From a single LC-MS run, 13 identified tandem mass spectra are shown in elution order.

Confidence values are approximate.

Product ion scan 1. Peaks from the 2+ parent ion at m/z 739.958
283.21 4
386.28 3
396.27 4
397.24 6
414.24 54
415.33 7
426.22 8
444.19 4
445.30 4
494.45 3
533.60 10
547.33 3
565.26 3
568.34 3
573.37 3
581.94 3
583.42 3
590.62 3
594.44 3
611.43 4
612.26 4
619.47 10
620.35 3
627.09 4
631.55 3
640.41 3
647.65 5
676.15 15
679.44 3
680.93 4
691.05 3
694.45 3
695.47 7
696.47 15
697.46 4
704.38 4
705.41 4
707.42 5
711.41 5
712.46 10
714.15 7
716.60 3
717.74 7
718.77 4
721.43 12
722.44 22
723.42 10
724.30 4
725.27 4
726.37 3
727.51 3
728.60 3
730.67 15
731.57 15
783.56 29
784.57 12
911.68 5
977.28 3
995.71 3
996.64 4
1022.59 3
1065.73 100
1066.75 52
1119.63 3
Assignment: KLGDPGKPLLVSVR
Confidence: 0.99
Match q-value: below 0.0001; Residues the ladder does not order: G3-D4, P5-G6, P8-L9, L10-R14
Annotated peaks:
386.28: a(4)
396.27: b(4)-H2O
397.24: b(4)-NH3
414.24: b(4)
415.33: b(4) M+1
494.45: b(5)-NH3
533.60: y(10)(2+)
568.34: b(6)
573.37: y(5)
619.47: y(12)(2+)
676.15: y(13)(2+)
679.44: b(7)-NH3
696.47: b(7)
697.46: b(7) M+1
783.56: y(7)
784.57: y(7) M+1
911.68: y(8)
1065.73: y(10)
1066.75: y(10) M+1

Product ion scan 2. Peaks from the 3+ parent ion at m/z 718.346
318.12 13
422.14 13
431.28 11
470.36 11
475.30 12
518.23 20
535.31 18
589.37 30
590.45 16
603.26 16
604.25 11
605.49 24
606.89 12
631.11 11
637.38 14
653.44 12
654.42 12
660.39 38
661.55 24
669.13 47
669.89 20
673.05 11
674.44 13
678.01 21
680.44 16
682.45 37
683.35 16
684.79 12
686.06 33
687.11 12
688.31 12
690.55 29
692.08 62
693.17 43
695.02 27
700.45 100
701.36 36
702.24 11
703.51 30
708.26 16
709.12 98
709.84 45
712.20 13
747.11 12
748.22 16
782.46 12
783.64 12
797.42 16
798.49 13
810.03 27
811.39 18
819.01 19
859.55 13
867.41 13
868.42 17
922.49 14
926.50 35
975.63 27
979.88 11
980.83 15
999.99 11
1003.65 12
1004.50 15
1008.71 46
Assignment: HGVQLFEDC[+57.0215]AQAHAASINGK
Confidence: 0.99
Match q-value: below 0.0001; Residues the ladder does not order: G2-Q4, C9-Q11, G19-K20
Annotated peaks:
318.12: y(3)
422.14: b(4)
431.28: y(4)
518.23: y(5)
535.31: b(5)
589.37: y(6)
660.39: y(7)
682.45: b(6)
683.35: b(6) M+1
797.42: y(8)
811.39: b(7)
868.42: y(9)
926.50: b(8)
975.63: b(18)(2+)
1008.71: y(19)(2+)

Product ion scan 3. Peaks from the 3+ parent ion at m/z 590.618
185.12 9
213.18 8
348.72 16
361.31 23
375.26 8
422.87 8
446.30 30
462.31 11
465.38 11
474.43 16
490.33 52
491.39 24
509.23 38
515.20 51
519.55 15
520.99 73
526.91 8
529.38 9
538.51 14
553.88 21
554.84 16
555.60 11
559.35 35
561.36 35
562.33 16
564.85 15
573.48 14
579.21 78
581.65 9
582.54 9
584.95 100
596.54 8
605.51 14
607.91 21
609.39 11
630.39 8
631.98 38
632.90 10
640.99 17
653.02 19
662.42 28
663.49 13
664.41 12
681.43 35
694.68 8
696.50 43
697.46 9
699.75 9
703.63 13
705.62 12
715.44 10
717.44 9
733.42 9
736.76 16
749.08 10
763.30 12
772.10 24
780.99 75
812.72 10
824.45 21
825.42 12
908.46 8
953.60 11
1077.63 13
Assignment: KAVAEMYDEATAESVR
Confidence: 0.99
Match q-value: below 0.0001; Residues the ladder does not order: K1-V3, A4-M6, Y7-D8, V15-R16
Annotated peaks:
361.31: y(3)
490.33: y(4)
519.55: b(9)(2+)
561.36: y(5)
562.33: y(5) M+1
584.95: precursor-H2O(3+)
596.54: b(11)-H2O(2+)
605.51: b(11)(2+)
630.39: b(6)
631.98: b(12)-H2O(2+)
640.99: b(12)(2+)
662.42: y(6)
663.49: y(6) M+1
696.50: b(13)-H2O(2+)
705.62: b(13)(2+)
715.44: y(7)-H2O
733.42: y(7)
736.76: y(13)(2+)
749.08: b(14)(2+)
908.46: b(8)

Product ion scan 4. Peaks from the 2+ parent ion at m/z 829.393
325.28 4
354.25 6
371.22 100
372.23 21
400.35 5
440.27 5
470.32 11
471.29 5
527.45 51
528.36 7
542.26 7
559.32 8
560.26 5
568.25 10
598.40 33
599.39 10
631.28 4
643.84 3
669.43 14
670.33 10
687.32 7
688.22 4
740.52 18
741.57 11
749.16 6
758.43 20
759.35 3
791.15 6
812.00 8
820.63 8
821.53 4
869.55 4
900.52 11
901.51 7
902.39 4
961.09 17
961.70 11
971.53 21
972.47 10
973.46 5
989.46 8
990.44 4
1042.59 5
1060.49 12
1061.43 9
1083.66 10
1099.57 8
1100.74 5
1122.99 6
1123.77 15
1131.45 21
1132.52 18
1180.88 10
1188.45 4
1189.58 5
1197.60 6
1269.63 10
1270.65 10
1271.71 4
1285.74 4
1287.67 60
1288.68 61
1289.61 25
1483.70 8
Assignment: GGEEWQAC[+57.0215]AAAGVPVR
Confidence: 0.99
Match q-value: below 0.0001; Residues the ladder does not order: G1-E4, P14-V15
Annotated peaks:
354.25: y(3)-NH3
371.22: y(3)
372.23: y(3) M+1
470.32: y(4)
471.29: y(4) M+1
527.45: y(5)
528.36: y(5) M+1
542.26: b(5)-NH3
559.32: b(5)
598.40: y(6)
599.39: y(6) M+1
669.43: y(7)
687.32: b(6)
740.52: y(8)
741.57: y(8) M+1
758.43: b(7)
759.35: b(7) M+1
820.63: precursor-H2O(2+)
900.52: y(9)
901.51: y(9) M+1
971.53: y(10)
972.47: y(10) M+1
989.46: b(9)
990.44: b(9) M+1
1042.59: b(10)-H2O
1060.49: b(10)
1061.43: b(10) M+1
1099.57: y(11)
1100.74: y(11) M+1
1131.45: b(11)
1132.52: b(11) M+1
1188.45: b(12)
1269.63: b(13)-H2O
1285.74: y(12)
1287.67: b(13)
1288.68: b(13) M+1
1483.70: b(15)

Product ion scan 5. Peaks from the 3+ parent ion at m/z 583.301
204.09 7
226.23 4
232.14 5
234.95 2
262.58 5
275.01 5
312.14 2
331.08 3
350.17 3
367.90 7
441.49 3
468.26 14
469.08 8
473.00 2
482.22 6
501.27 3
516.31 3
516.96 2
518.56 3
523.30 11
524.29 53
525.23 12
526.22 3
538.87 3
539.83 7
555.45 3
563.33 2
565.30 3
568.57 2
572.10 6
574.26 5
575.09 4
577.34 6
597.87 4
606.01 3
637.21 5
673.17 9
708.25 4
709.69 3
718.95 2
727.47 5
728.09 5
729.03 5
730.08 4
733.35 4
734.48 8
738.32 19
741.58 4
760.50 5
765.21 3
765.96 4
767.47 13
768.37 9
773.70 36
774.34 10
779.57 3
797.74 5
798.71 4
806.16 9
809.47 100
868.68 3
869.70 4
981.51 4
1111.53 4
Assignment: HEGDVVAATTWIHVGR
Confidence: 0.99
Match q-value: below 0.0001; Residues the ladder does not order: G3-V5, A8-T10, W11-I12, G15-R16
Annotated peaks:
232.14: y(2)
331.08: y(3)
468.26: y(4)
563.33: y(5)-H2O
606.01: y(11)(2+)
637.21: b(6)
708.25: b(7)
741.58: y(14)(2+)
767.47: y(6)
806.16: y(15)(2+)
981.51: b(10)
1111.53: y(10)

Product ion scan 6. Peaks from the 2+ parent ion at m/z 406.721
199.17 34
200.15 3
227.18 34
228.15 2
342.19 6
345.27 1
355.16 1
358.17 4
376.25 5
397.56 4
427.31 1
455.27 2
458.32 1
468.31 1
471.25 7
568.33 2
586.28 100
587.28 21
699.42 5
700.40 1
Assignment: LLDLMAH
Confidence: 0.99
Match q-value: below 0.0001; Residues the ladder does not order: M5-H7
Annotated peaks:
199.17: a(2)
227.18: b(2) or y(2)
342.19: b(3)
358.17: y(3)
455.27: b(4)
471.25: y(4)
586.28: y(5)
587.28: y(5) M+1
699.42: y(6)
700.40: y(6) M+1

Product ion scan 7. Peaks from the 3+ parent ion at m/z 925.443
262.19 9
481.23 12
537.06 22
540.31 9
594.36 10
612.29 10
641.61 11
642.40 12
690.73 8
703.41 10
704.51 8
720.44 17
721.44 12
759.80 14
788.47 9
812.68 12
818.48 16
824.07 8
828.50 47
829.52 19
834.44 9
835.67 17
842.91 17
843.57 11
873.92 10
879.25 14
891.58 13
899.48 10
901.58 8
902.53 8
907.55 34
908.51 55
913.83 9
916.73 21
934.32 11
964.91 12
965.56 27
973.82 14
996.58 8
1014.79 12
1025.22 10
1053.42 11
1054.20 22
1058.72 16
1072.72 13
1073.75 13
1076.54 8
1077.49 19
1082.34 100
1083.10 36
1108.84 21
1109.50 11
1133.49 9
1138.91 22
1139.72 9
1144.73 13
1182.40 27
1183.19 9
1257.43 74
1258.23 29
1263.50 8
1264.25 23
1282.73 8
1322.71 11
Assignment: TFYSIGGGFVVEHGEDNHPAIVADSR
Confidence: 0.99
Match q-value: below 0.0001; Residues the ladder does not order: T1-F2, F9-V11, E12-H13, G14-D16, P19-D24, S25-R26
Annotated peaks:
262.19: y(2)
481.23: b(4)-H2O
540.31: y(10)(2+)
594.36: b(5)-H2O
612.29: b(5)
642.40: y(6)-H2O
690.73: y(13)(2+)
759.80: y(14)(2+) or y(22)(3+)
824.07: y(15)(2+)
828.50: y(8)
829.52: y(8) M+1
842.91: y(24)(3+)
965.56: y(9)
973.82: b(18)(2+)
996.58: y(18)(2+)
1025.22: y(19)(2+)
1053.42: y(20)(2+)
1082.34: y(21)(2+)
1138.91: y(22)(2+)
1182.40: y(23)(2+)
1257.43: b(24)(2+)
1263.50: y(24)(2+)

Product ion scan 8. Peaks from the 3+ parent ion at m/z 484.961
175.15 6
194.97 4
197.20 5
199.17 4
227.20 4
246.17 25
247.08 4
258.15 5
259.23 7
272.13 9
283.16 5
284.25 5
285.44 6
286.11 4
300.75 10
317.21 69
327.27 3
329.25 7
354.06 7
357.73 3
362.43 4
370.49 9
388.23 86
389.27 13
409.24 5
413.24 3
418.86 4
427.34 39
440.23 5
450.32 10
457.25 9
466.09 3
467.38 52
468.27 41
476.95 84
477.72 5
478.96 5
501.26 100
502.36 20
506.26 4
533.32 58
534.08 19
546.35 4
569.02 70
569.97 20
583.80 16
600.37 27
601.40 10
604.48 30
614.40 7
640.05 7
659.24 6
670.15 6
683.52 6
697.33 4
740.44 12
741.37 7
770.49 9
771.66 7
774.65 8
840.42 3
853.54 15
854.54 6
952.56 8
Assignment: RVADQLGLVLAAAR
Confidence: 0.99
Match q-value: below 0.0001; Residues the ladder does not order: R1-A3, Q5-L6
Annotated peaks:
175.15: y(1)
246.17: y(2)
300.75: y(6)(2+)
317.21: y(3)
327.27: b(3)
388.23: y(4)
389.27: y(4) M+1
427.34: b(8)(2+)
476.95: b(9)(2+)
501.26: y(5)
502.36: y(5) M+1
506.26: y(10)(2+)
533.32: b(10)(2+)
569.02: b(11)(2+)
600.37: y(6)
601.40: y(6) M+1
604.48: b(12)(2+)
683.52: b(6)
740.44: b(7)
741.37: b(7) M+1
770.49: y(8)
853.54: b(8)
854.54: b(8) M+1
952.56: b(9)

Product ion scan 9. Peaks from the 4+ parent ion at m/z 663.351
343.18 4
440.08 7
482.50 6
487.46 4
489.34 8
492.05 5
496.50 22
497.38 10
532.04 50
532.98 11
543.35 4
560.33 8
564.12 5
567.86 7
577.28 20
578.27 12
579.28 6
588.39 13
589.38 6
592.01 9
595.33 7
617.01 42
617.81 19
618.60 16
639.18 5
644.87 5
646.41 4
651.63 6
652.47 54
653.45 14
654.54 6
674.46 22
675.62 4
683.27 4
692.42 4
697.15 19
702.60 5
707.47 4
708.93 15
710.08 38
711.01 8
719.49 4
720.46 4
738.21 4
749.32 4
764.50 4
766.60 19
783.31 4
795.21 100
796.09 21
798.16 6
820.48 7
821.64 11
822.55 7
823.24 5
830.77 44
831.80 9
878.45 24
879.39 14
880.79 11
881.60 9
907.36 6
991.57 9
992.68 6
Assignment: MIHAAADPAIAGDIAFTPGVVEATRR
Confidence: 0.90
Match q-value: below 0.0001; Residues the ladder does not order: M1-A6, D7-A9, F16-R26
Annotated peaks:
496.50: b(10)(2+)
532.04: b(11)(2+)
577.28: b(6)-H2O
592.01: y(17)(3+)
595.33: b(6)
617.01: y(11)(2+)
652.47: y(12)(2+)
674.46: b(14)(2+)
692.42: b(7)-H2O
708.93: y(13)(2+)
710.08: b(15)(2+) or y(21)(3+)
766.60: y(14)(2+)
795.21: y(15)(2+)
821.64: y(16)-H2O(2+)
830.77: y(16)(2+)
878.45: b(9)
879.39: b(9) M+1
991.57: b(10)
992.68: b(10) M+1

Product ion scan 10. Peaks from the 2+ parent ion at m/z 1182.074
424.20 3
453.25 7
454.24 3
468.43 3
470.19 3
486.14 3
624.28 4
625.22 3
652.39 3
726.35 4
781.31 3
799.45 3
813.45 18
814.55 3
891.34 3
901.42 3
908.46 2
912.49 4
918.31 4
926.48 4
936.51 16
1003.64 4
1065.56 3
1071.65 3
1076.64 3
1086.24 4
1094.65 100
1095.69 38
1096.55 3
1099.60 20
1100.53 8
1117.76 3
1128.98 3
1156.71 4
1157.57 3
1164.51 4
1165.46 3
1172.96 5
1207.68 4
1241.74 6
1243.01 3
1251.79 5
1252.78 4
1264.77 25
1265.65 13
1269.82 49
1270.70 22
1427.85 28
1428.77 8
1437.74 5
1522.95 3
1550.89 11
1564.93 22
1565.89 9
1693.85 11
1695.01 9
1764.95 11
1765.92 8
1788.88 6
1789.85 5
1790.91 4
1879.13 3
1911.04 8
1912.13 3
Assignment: GTQAGAIAEHYGIPAISTGDMFR
Confidence: 0.99
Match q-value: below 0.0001; Residues the ladder does not order: G1-A4, G5-I7, P14-A15, T18-D20, M21-R23
Annotated peaks:
453.25: y(3)
468.43: b(6)-H2O
652.39: b(8)-H2O
726.35: y(6)
799.45: b(9)
813.45: y(7)
814.55: y(7) M+1
926.48: y(8)
936.51: b(10)
1003.64: y(19)(2+)
1071.65: a(11)
1076.64: y(10)-H2O
1094.65: y(10)
1095.69: y(10) M+1
1099.60: b(11)
1100.53: b(11) M+1
1156.71: b(12)
1157.57: b(12) M+1
1207.68: y(11)
1241.74: a(13)
1251.79: b(13)-H2O
1264.77: y(12)
1265.65: y(12) M+1
1269.82: b(13)
1270.70: b(13) M+1
1427.85: y(13)
1428.77: y(13) M+1
1437.74: b(15)
1522.95: a(16)
1550.89: b(16)
1564.93: y(14)
1565.89: y(14) M+1
1693.85: y(15)
1695.01: y(15) M+1
1764.95: y(16)
1765.92: y(16) M+1
1911.04: b(20)
1912.13: b(20) M+1

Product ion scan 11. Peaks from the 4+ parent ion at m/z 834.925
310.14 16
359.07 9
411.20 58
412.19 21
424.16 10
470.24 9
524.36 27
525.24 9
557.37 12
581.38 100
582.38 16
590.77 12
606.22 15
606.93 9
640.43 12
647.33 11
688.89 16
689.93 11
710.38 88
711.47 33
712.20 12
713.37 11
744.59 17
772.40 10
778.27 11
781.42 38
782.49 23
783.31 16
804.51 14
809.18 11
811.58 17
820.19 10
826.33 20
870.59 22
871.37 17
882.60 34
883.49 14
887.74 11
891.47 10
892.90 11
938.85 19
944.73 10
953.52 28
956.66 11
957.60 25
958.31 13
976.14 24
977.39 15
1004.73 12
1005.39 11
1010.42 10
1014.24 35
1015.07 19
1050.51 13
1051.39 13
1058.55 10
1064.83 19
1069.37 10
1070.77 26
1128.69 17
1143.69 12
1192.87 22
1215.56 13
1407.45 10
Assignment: AADKGDITVINLEGSKDGEILEDATAEGITYK
Confidence: 0.99
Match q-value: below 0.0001; Residues the ladder does not order: A1-T8, V9-G18, E22-D23, Y31-K32
Annotated peaks:
310.14: y(2)
411.20: y(3)
412.19: y(3) M+1
524.36: y(4)
525.24: y(4) M+1
581.38: y(5)
582.38: y(5) M+1
710.38: y(6)
711.47: y(6) M+1
772.40: b(8)
781.42: y(7)
782.49: y(7) M+1
882.60: y(8)
883.49: y(8) M+1
892.90: b(18)(2+)
953.52: y(9)
957.60: b(19)(2+)
1014.24: b(20)(2+)
1050.51: y(10)-H2O
1070.77: b(21)(2+)
1192.87: b(23)(2+)
1407.45: b(28)(2+)

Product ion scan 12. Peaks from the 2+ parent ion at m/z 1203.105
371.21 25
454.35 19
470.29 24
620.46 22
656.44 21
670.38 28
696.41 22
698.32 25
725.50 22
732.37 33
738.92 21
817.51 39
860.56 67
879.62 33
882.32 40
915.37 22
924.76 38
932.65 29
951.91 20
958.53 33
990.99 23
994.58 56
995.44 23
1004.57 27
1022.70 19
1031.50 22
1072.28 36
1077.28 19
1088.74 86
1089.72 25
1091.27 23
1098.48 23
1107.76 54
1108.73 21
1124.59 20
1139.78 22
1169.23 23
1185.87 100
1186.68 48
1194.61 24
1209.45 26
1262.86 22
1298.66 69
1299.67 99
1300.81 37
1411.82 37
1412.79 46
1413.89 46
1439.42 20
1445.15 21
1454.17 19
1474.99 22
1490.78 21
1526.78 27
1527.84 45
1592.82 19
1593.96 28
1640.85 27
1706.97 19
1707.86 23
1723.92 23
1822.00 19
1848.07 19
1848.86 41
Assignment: FDVPVHAIDLPLGVDEDSDPVR
Confidence: 0.99
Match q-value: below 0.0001; Residues the ladder does not order: F1-D2, P4-V5, H6-I8, P11-L12, E16-D19, P20-R22
Annotated peaks:
371.21: y(3)
670.38: y(6)-H2O
817.51: y(7)
879.62: b(8)
924.76: y(17)(2+)
932.65: y(8)
994.58: b(9)
995.44: b(9) M+1
1022.70: y(19)(2+)
1031.50: y(9)
1072.28: y(20)(2+)
1088.74: y(10)
1107.76: b(10)
1108.73: b(10) M+1
1298.66: y(12)
1411.82: y(13)
1526.78: y(14)
1848.07: y(17)

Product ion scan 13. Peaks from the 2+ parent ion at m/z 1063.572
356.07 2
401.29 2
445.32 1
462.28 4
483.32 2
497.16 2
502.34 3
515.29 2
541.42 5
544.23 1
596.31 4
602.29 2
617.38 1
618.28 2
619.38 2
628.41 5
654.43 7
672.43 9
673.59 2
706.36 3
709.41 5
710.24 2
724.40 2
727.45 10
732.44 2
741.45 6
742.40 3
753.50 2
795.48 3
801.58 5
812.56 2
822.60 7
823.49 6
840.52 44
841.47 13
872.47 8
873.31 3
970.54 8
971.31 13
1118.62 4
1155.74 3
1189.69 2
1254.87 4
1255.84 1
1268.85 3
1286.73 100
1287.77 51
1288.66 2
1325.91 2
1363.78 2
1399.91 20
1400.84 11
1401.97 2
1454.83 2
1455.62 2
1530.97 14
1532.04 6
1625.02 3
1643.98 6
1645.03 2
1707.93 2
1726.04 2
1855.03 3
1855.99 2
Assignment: VSPAQLMLPAFVAEGLTEPR
Confidence: 0.99
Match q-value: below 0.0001; Residues the ladder does not order: V1-S2, P3-Q5, P9-A10, G15-L16, P19-R20
Annotated peaks:
401.29: y(3)
483.32: b(5)
502.34: y(4)
596.31: b(6)
654.43: y(6)-H2O
672.43: y(6)
673.59: y(6) M+1
709.41: b(7)-H2O
710.24: b(7)-H2O M+1
727.45: b(7)
801.58: y(7)
812.56: a(8)
840.52: b(8)
841.47: b(8) M+1
872.47: y(8)
873.31: y(8) M+1
970.54: y(18)(2+)
1118.62: y(10)
1155.74: b(11)
1254.87: b(12)
1255.84: b(12) M+1
1268.85: y(12)-H2O
1286.73: y(12)
1287.77: y(12) M+1
1399.91: y(13)
1400.84: y(13) M+1
1454.83: b(14)
1530.97: y(14)
1532.04: y(14) M+1
1625.02: b(16)
1643.98: y(15)
1645.03: y(15) M+1
1707.93: b(17)-H2O
1726.04: b(17)
1855.03: b(18)
1855.99: b(18) M+1

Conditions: Sample source (organism): Cutibacterium granulosum DSM 20700. enzyme=trypsin. Acquisition: CID on Orbitrap Fusion Lumos. MS2 resolution: low (0.5 m/z tolerance).